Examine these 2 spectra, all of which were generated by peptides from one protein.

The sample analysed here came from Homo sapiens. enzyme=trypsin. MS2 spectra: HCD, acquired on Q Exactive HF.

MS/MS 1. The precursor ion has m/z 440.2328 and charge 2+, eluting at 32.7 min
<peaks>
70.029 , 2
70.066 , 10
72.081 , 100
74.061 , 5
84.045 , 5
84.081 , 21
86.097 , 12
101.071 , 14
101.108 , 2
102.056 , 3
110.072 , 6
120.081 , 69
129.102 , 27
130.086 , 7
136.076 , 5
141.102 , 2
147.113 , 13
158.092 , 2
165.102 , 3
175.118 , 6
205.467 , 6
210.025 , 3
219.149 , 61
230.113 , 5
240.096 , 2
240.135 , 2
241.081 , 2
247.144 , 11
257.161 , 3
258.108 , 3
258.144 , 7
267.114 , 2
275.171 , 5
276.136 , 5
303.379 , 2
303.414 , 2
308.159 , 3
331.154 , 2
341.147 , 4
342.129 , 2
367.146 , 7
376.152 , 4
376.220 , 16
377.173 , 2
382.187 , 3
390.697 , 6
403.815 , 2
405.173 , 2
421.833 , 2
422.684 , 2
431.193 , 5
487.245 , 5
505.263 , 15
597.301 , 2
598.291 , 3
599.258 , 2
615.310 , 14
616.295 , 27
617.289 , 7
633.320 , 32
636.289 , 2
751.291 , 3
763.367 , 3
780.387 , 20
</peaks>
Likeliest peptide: VFQETQK [99%]
What each peak is: imm. V 72.081, imm. T 74.061, imm. E-18 84.045, imm. K-17 84.081, imm. Q 101.071, imm. K 101.108, imm. E 102.056, imm. F 120.081, y1-18 129.102, y1-17 130.086, y1 147.113, a2 219.149, internal-TQ 230.113, internal-QE-18 240.096, b2 247.144, y2-18 257.161, internal-QE 258.108, y2-17 258.144, y2 275.171, internal-FQ 276.136, y5-18(2+) 308.159, y3 376.220, y6-17(2+) 382.187, y6(2+) 390.697, y4 505.263, y5-18 615.310, y5-17 616.295, y5 633.320, y6-17 763.367, y6 780.387

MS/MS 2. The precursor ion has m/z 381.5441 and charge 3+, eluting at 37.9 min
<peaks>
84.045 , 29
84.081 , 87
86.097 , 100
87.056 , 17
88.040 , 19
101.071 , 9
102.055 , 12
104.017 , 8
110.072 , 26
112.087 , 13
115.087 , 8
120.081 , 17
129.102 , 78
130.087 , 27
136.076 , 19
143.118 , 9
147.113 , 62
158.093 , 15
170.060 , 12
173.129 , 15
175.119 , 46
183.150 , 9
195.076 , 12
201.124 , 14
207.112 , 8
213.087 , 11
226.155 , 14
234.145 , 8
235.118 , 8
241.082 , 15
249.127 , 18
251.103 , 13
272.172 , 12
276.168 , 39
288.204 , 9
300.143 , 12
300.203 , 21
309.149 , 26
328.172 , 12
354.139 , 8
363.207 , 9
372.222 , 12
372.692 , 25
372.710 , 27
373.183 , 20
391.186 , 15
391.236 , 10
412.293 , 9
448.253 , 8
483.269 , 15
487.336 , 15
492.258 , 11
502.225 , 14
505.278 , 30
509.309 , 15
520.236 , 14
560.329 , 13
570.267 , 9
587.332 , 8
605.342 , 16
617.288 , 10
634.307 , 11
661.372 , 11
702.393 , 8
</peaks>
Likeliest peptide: KIVANPEDTR [99%]
What each peak is: imm. E-18 84.045, imm. K-17 84.081, imm. L/I 86.097, imm. N 87.056, imm. D 88.040, imm. E 102.055, imm. R-17 112.087, y1-17 158.093, y1 175.119, y2 276.168, y5-18(2+) 300.143, y5(2+) 309.149, y3-18 373.183, y3 391.186, b4 412.293, y4-18 502.225, b5-17 509.309, y4 520.236, y5 617.288

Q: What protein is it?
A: Small ribosomal subunit protein uS15m (MRPS15, P82914).

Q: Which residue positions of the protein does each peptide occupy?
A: KIVANPEDTR (114-123), VFQETQK (213-219).

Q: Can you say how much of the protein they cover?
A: covered=17; length=257 residues; coverage=7%